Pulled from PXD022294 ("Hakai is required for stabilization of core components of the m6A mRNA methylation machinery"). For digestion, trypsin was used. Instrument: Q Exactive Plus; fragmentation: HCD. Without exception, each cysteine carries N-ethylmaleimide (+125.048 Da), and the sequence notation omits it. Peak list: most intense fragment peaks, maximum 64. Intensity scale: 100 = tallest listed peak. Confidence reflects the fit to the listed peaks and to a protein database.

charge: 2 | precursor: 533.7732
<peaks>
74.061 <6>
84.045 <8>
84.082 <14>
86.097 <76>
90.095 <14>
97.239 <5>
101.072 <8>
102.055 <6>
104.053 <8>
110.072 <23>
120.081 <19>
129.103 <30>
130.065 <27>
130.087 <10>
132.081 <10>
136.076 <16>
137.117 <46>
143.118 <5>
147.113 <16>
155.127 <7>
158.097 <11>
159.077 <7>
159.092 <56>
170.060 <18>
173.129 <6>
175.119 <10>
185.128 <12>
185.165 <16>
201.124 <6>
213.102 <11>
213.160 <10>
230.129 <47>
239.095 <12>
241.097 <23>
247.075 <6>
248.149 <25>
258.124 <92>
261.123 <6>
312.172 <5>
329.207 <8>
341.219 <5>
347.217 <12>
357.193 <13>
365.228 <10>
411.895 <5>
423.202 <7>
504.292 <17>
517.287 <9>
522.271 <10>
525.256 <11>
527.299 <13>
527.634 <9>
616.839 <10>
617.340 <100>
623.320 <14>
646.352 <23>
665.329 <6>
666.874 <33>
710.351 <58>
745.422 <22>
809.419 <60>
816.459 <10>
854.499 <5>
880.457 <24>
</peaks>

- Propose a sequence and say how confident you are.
  #1 WAVSTVM(ox)TR, 99%

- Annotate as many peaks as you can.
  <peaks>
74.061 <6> imm(T)
84.045 <8> unassigned
84.082 <14> unassigned
86.097 <76> unassigned
90.095 <14> unassigned
97.239 <5> unassigned
101.072 <8> unassigned
102.055 <6> unassigned
104.053 <8> imm(M)
110.072 <23> unassigned
120.081 <19> unassigned
129.103 <30> unassigned
130.065 <27> unassigned
130.087 <10> unassigned
132.081 <10> unassigned
136.076 <16> unassigned
137.117 <46> unassigned
143.118 <5> unassigned
147.113 <16> unassigned
155.127 <7> unassigned
158.097 <11> unassigned
159.077 <7> unassigned
159.092 <56> imm(W)
170.060 <18> unassigned
173.129 <6> unassigned
175.119 <10> y1+
185.128 <12> unassigned
185.165 <16> unassigned
201.124 <6> unassigned
213.102 <11> unassigned
213.160 <10> unassigned
230.129 <47> a2+
239.095 <12> unassigned
241.097 <23> unassigned
247.075 <6> unassigned
248.149 <25> unassigned
258.124 <92> b2+
261.123 <6> unassigned
312.172 <5> unassigned
329.207 <8> unassigned
341.219 <5> unassigned
347.217 <12> unassigned
357.193 <13> b3+
365.228 <10> unassigned
411.895 <5> unassigned
423.202 <7> y3+
504.292 <17> unassigned
517.287 <9> unassigned
522.271 <10> y4+
525.256 <11> parent-NH3++
527.299 <13> unassigned
527.634 <9> unassigned
616.839 <10> unassigned
617.340 <100> unassigned
623.320 <14> y5+
646.352 <23> y6-CH4SO+
665.329 <6> unassigned
666.874 <33> unassigned
710.351 <58> y6+
745.422 <22> y7-CH4SO+
809.419 <60> y7+
816.459 <10> y8-CH4SO+
854.499 <5> unassigned
880.457 <24> y8+
</peaks>

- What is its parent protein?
  Actin-histidine N-methyltransferase (Setd3, Q9W3U1), residues 291 to 299.

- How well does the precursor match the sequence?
  Theory gives m/z 533.7711; the error is then +3.9 ppm.

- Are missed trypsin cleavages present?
  Count: 0.

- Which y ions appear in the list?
  y1, y3, y4, y5, y6, y7 and y8.